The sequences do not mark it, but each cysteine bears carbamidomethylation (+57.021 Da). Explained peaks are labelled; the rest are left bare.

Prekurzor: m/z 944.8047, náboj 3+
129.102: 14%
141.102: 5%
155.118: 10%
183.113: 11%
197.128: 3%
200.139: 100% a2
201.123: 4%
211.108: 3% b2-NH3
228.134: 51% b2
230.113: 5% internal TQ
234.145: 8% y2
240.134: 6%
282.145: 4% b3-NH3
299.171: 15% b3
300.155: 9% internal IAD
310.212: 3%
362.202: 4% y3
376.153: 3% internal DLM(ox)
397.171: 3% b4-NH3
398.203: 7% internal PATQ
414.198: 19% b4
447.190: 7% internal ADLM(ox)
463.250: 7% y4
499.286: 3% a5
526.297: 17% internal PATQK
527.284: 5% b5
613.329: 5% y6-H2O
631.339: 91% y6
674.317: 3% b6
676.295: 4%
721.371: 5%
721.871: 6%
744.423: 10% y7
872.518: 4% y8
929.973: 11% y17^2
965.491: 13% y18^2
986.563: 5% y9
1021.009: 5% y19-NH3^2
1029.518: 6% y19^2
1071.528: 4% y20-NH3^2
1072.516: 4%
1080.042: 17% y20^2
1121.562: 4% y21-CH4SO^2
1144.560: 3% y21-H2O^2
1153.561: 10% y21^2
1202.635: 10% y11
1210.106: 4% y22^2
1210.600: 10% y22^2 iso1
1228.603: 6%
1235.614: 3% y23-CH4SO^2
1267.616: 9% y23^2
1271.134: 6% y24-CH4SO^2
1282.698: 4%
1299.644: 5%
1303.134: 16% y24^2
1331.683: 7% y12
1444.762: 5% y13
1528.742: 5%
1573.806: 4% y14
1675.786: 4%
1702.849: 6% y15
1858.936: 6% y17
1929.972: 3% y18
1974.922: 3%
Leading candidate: NIADLM(ox)TQAGVEELESENKIPATQKS
Conf.: 99%
Runners-up: n/a
PTMs: oxidation on M6; Formula: C118H198N32O46S; Calculated mass: 2831.3859 Da; Intensity explained: 85%; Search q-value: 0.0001; Species: Homo sapiens; Precursor neutral mass: 2831.392 Da

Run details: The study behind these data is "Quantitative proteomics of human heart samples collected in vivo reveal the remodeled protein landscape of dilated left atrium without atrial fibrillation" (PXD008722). Taxonomy: Homo sapiens. Experimental condition: material: right atrium biopsy; clinical group: mitral valve regurgitation; fraction: 12. Cleavage enzyme: trypsin. Acquisition: HCD on Q Exactive.